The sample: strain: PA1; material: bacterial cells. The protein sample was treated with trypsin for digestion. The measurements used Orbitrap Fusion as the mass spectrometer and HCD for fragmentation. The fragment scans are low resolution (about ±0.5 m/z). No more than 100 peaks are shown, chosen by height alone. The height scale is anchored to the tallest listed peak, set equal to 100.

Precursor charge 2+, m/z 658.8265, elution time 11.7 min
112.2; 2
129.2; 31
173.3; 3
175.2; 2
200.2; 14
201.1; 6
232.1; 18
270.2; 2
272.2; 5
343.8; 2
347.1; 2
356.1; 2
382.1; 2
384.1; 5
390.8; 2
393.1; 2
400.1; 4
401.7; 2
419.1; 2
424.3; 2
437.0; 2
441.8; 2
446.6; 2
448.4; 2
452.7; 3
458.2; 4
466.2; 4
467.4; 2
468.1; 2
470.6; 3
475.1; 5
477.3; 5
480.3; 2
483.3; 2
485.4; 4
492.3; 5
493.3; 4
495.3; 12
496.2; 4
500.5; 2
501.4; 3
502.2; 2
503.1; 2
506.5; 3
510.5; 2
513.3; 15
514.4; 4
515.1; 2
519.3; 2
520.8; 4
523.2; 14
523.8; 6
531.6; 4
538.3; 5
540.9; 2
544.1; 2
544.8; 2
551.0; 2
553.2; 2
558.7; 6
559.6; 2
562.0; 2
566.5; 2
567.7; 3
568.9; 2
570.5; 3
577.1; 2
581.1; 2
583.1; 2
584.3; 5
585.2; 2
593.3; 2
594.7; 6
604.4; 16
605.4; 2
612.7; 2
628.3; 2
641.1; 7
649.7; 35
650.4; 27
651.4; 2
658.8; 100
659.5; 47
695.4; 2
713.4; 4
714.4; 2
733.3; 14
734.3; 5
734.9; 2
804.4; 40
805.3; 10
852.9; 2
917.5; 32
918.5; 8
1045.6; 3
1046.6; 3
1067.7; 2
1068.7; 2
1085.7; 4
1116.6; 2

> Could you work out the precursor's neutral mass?
Neutral mass = 2 × (m/z − 1.00728) = 1315.638 Da.

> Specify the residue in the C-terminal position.
Arginine, written R.

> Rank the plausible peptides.
1. EAAKLAEEQDGR (confidence 99%)

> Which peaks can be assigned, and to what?
804.4 y7; 649.7 precursor-H2O(2+); 917.5 y8; 232.1 y2; 604.4 y5; 513.3 b5; 733.3 y6; 523.2 y9(2+); 495.3 b5-H2O; 805.3 y7 iso1; 918.5 y8 iso1; 201.1 b2; 558.7 y10(2+); 584.3 b6; 734.3 y6 iso1; 272.2 b3; 400.1 b4; 514.4 b5 iso1; 496.2 b5-H2O iso1; 713.4 b7; 458.2 y4-NH3; 485.4 a5; 1045.6 y9; 605.4 y5 iso1; 175.2 y1; 347.1 y3; 585.2 b6 iso1; 695.4 b7-H2O; 714.4 b7 iso1; 1116.6 y10

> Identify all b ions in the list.
b2, b3, b4, b5, b6 and b7.

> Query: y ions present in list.
y1, y2, y3, y5, y6, y7, y8, y9 and y10.